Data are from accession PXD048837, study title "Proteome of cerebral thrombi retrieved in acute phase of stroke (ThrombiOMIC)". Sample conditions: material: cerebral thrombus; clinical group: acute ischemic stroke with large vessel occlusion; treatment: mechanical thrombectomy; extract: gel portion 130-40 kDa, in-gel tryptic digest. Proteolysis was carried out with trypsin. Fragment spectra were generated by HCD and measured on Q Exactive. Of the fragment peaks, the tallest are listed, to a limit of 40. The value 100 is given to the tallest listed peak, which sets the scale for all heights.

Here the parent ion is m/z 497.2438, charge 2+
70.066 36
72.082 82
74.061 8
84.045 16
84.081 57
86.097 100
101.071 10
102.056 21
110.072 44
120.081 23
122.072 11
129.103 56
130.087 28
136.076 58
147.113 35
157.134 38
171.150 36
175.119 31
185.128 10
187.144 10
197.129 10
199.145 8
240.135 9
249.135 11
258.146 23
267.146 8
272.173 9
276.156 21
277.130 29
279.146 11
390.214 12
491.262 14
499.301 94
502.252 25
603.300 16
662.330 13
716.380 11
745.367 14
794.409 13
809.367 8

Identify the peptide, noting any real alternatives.
AIM[+15.9949]EFNPR, 0.99

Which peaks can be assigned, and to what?
70.07 is imm P | 84.05 is imm E-H2O | 86.10 is imm L/I | 102.06 is imm E | 120.08 is imm F | 157.13 is a2 | 175.12 is y1 | 185.13 is b2 | 267.15 is y4 2+ | 272.17 is y2 | 662.33 is y5 | 745.37 is y6-CH4SO | 809.37 is y6

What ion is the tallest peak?
m/z 86.097, ion imm L/I, the immonium ion of leucine or isoleucine.

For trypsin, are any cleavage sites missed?
None were missed.

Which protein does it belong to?
Integrin alpha-M (ITGAM, P11215), residues 622 to 629.

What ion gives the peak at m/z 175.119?
What appears at m/z 175.119 is y1, namely the last residue (R), charge 1+.